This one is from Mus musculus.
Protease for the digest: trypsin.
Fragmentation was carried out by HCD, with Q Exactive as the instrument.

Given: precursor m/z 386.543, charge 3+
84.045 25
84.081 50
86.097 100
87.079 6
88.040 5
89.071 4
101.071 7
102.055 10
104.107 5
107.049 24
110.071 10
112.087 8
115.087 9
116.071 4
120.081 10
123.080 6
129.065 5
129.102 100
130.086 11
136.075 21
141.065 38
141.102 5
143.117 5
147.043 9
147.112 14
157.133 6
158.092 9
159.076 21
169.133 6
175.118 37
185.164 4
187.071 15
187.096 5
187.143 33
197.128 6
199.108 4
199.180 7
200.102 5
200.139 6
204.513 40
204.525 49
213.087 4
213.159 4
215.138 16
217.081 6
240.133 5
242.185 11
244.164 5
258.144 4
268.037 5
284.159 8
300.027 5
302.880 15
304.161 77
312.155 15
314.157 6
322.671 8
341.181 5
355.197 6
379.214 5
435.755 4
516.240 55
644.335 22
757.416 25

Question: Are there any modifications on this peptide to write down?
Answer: Yep: deamidation on Q9.

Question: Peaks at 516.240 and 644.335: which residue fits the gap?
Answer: The match is lysine (K): gap 128.095, residue mass 128.095.

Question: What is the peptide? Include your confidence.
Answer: ADTLLKPDQ(+0.98)R
Conf.: firm
Other candidates: -

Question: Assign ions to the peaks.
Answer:
Imm-L/I	86.10
y2	304.16
y4	516.24
Imm-K-NH3	84.08
y1	175.12
y6	757.42
y5	644.34
a2	159.08
b2	187.07
y1-NH3	158.09
y5 2+	322.67
Imm-R-NH3	112.09
y5-NH3 2+	314.16
Imm-D	88.04
y6 2+	379.21
int KPD	341.18
y7 2+	435.76

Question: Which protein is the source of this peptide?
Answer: Titin (Ttn, A2ASS6), residues 15516 to 15525.

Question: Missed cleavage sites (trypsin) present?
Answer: No site was missed.

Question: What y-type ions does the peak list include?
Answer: y1, y2, y4, y5, y6 and y7.